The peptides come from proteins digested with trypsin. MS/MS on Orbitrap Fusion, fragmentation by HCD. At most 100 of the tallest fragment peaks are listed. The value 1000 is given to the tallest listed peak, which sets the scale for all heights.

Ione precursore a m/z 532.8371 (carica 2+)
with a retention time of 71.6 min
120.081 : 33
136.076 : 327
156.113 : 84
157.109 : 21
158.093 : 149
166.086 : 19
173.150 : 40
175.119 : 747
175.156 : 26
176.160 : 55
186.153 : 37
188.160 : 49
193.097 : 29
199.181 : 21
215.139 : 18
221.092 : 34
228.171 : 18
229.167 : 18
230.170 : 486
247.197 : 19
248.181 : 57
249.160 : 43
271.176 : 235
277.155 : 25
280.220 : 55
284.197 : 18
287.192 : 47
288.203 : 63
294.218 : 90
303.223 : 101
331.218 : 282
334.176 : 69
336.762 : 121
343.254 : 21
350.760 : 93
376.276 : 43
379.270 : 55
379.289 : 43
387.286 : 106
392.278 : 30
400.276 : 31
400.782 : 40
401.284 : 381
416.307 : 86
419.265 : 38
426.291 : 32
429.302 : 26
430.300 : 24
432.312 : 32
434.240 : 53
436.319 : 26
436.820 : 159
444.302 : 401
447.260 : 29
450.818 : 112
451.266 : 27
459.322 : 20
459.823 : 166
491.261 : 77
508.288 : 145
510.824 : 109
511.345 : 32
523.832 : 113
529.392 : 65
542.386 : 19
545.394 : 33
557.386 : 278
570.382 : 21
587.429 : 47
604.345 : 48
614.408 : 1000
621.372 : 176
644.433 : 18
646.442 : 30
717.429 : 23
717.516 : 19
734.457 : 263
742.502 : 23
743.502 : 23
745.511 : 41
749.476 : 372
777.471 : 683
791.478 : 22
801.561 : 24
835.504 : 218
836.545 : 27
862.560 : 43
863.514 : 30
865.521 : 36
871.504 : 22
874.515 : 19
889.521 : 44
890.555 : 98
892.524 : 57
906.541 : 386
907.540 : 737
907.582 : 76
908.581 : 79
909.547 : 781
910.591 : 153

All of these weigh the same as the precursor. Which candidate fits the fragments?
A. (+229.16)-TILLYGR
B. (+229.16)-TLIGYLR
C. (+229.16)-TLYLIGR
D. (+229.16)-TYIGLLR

Option: B; peptide: (+229.16)-TLIGYLR.

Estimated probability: 99%
Peak identities: 175.119 is y1; 288.203 is y2; 451.266 is y3; 508.288 is y4; 621.372 is y5; 734.457 is y6; 331.218 is b1; 444.302 is b2; 557.386 is b3; 614.408 is b4; 777.471 is b5; 890.555 is b6; 157.109 is y1-18; 158.093 is y1-17; 271.176 is y2-17; 434.240 is y3-17; 491.261 is y4-17; 604.345 is y5-17; 717.429 is y6-17; 426.291 is b2-18; 303.223 is a1; 416.307 is a2; 529.392 is a3; 749.476 is a5; 862.560 is a6; 523.832 is p-18(2+); 193.097 is GY-28 internal; 221.092 is GY internal; 249.160 is YL-28 internal; 277.155 is YL internal; 284.197 is LIG internal; 334.176 is IGY internal; 447.260 is LIGY internal; 136.076 is imm. Y; 230.170 is whole tag